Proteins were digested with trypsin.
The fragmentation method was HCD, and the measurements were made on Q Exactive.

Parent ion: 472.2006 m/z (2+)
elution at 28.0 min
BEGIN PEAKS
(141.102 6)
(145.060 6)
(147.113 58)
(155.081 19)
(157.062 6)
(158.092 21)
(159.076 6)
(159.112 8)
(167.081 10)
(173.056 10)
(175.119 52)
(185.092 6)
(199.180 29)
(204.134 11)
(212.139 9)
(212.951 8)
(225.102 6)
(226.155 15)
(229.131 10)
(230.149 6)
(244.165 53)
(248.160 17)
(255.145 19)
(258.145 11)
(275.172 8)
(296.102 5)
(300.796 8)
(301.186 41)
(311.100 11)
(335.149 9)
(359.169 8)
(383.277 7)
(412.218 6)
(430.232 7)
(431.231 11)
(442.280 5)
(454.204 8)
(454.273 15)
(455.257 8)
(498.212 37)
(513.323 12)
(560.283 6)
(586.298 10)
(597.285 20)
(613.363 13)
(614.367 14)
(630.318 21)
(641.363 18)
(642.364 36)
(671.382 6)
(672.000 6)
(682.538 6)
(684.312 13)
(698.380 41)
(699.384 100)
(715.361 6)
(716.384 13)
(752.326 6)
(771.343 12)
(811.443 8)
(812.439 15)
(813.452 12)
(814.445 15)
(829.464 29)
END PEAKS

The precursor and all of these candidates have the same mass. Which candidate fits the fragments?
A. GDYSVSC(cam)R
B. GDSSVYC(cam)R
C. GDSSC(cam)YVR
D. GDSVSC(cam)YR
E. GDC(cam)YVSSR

Option B. Matched b and y ions by option: 4 for A, 7 for B, 5 for C, 5 for D and 3 for E.

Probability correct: 99%
Fragment ions:
- y1 +R, 175.119
- y2 +C(cam), 335.149
- y3 +Y, 498.212
- y4 +V, 597.285
- y5 +S, 684.312
- y6 +S, 771.343
- b2 +GD, 173.056
- y1-NH3, 158.092
- a2, 145.060
Further peaks fit a co-eluting peptide: ILREEGPK, charge 2, m/z 471.27; its peaks: y1 147.113, y2 244.165, y3 301.186, b3 383.277, y4 430.232, b5 641.363, b6 698.380